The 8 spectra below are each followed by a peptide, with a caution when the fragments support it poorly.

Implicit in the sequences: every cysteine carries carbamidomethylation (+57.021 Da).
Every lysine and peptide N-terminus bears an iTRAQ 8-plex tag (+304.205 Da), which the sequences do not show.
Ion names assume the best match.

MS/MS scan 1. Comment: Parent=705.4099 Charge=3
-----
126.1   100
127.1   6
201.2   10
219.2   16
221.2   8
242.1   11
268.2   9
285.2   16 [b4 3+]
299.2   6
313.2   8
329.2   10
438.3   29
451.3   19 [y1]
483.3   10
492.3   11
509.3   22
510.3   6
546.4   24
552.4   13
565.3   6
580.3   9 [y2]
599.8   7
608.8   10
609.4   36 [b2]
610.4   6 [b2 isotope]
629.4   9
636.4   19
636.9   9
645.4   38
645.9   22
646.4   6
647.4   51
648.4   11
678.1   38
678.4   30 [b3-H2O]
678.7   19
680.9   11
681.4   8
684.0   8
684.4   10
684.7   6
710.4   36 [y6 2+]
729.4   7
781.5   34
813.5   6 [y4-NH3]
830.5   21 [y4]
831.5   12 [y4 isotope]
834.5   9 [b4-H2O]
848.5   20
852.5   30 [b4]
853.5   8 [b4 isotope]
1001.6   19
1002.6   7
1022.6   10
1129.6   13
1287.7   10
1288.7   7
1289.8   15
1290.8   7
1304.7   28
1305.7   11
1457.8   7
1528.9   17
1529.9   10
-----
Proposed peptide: HS(ph)SRKHLEK
Confidence: about even
Other candidates: HSS(ph)RKHLEK [less likely]

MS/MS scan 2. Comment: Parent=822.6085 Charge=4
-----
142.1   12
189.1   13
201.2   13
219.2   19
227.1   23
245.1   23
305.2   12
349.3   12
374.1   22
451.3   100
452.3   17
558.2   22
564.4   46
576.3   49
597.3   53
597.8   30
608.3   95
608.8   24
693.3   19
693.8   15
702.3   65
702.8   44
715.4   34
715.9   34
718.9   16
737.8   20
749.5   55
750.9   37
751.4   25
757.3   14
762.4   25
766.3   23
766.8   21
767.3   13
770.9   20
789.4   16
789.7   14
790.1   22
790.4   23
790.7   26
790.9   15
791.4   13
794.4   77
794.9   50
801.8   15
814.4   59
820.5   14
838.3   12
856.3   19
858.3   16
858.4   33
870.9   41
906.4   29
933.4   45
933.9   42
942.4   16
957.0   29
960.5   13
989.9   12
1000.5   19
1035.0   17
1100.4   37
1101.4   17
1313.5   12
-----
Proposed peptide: unassigned

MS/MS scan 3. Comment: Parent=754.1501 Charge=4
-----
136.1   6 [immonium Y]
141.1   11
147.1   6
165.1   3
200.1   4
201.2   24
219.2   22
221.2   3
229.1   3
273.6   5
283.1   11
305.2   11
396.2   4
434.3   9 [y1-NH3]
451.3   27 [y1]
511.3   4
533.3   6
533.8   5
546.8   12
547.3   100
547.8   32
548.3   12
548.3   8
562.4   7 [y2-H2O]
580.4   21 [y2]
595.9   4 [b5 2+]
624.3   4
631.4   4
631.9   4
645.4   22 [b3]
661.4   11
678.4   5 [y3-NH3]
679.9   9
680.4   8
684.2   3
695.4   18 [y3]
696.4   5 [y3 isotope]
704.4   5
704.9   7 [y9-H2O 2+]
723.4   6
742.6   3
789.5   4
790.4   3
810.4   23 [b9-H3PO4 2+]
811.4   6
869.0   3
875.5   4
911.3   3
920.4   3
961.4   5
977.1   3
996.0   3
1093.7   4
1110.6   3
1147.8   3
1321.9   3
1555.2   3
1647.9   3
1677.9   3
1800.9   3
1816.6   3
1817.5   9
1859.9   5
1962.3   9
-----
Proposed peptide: QIVIKDTT(ph)EGPERYDEK
Confidence: less likely
Other candidates: QIVIKDTTEGPERY(ph)DEK [less likely]; QIVIKDT(ph)TEGPERYDEK [less likely]

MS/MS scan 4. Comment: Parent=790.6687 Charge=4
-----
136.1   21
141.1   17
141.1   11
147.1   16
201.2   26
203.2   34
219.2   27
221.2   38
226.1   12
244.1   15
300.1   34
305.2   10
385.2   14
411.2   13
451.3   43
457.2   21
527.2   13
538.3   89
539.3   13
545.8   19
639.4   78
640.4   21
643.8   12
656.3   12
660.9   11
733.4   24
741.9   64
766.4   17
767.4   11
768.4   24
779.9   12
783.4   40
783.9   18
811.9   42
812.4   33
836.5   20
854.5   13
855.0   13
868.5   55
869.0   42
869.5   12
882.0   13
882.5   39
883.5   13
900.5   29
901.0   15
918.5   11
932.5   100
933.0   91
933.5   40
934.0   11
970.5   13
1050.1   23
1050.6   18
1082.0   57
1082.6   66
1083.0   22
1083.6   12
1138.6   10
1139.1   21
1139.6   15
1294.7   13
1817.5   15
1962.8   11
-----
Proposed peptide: no confident match

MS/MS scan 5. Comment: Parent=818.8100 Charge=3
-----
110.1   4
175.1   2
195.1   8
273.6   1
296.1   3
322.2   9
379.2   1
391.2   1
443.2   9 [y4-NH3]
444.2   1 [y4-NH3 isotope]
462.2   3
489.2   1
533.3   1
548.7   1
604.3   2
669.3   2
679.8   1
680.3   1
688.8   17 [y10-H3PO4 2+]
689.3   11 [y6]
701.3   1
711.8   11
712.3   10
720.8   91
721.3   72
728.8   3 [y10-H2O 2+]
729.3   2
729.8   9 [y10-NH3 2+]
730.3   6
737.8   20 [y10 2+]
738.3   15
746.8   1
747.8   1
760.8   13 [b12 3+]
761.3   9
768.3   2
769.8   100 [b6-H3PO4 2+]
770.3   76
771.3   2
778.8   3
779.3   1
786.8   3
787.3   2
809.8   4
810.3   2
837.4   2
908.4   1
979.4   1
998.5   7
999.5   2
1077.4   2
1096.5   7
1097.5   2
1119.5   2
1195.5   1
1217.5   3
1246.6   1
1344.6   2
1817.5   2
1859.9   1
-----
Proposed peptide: RSKS(ph)GKEQTVVSR
Confidence: about even
Other candidates: RSKSGKEQT(ph)VVSR [less likely]; RS(ph)KSGKEQTVVSR [less likely]; RSKSGKEQTVVS(ph)R [less likely]

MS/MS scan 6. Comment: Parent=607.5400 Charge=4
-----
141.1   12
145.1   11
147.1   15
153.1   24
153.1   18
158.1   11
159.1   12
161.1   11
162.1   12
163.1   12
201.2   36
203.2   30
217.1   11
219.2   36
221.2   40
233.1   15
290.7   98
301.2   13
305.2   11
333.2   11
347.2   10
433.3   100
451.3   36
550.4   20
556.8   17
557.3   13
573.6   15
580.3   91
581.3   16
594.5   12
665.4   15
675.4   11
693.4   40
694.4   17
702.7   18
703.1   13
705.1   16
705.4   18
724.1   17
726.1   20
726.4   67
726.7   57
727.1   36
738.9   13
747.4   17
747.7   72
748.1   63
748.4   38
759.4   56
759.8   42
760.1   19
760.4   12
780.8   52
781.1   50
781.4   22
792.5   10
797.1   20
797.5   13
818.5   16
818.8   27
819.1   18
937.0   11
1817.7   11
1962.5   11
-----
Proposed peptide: unidentified

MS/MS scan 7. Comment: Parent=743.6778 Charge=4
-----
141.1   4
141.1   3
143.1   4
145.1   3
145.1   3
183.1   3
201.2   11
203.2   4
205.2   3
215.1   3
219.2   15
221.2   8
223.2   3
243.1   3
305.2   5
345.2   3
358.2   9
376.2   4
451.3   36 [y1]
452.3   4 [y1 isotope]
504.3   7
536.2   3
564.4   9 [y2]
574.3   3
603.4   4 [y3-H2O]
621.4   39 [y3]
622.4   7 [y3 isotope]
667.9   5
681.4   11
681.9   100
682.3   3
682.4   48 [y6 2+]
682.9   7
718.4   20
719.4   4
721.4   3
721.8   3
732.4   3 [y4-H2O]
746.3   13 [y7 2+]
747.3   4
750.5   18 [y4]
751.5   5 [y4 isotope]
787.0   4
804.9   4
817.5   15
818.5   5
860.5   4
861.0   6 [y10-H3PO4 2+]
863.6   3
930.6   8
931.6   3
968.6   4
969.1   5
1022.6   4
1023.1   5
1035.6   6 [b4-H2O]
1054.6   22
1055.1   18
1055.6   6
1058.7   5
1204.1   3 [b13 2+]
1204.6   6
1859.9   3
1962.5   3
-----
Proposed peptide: KQSTVPDDQKT(ph)EGIK with an M+1 precursor
Confidence: highly likely
Other candidates: -
Molecular formula: C98[13C]28H217N32[15N]4O42P; Calculated monoisotopic mass: 2969.6509 Da; Explained intensity: 34%; Order taken from the database: K1-D8, K10-T11

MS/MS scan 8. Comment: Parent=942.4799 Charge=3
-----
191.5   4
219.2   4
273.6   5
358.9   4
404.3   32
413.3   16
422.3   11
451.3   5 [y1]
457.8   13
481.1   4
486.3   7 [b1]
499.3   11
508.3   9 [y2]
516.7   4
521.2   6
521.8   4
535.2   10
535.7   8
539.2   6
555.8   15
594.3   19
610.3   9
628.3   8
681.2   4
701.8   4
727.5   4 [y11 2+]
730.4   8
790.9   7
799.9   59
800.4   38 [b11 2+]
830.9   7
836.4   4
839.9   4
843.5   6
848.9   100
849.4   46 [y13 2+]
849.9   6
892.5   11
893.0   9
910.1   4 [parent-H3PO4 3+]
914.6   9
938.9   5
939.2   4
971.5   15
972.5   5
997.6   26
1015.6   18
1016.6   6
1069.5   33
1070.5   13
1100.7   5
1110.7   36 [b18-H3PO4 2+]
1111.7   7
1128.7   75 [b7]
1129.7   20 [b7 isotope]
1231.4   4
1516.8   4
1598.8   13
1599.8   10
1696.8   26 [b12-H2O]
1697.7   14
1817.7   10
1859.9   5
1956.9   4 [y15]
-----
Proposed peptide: T(ph)QAIAMQPFARN(deam)ATLSCAGK
Confidence: about even
Other candidates: T(ph)QAIAMQPFARNATLSCAGK with an M+1 precursor [less likely]; T(ph)QAIAMQ(deam)PFARNATLSCAGK [less likely]; T(ph)Q(deam)AIAMQPFARNATLSCAGK [less likely]

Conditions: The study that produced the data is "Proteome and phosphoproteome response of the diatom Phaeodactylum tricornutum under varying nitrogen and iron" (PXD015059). Organism: Phaeodactylum tricornutum. Instrument | LTQ Orbitrap Velos. The fragment scans are low resolution (about ±0.5 m/z).